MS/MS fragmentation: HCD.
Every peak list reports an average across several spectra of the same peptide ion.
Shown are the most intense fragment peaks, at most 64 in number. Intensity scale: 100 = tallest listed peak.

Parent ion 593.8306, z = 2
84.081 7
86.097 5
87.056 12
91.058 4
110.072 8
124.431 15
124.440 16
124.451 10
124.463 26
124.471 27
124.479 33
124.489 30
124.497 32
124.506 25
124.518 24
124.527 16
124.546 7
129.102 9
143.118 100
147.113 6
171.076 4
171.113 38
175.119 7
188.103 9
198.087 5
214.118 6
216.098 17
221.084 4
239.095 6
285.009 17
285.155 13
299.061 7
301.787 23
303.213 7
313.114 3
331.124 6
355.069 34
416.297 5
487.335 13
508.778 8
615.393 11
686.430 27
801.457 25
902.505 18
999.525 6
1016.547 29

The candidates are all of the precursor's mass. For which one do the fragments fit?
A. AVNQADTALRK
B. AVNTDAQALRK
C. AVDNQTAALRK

Selected: B, AVNTDAQALRK. b and y ions with a match: 9 for A, 12 for B and 7 for C.

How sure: 99%
Peak annotations:
147.113: y1
303.213: y2
416.297: y3
487.335: y4
615.393: y5
686.430: y6
801.457: y7
902.505: y8
1016.547: y9
508.778: y9++
171.113: b2
285.155: b3
129.102: y1-H2O
999.525: y9-NH3
143.118: a2
188.103: int(NT-CO)
198.087: int(NT-H2O)
214.118: int(VN)
216.098: int(NT)
313.114: int(NTD-H2O)
331.124: int(NTD)
84.081: K-NH3 immonium
86.097: L/I immonium
87.056: N immonium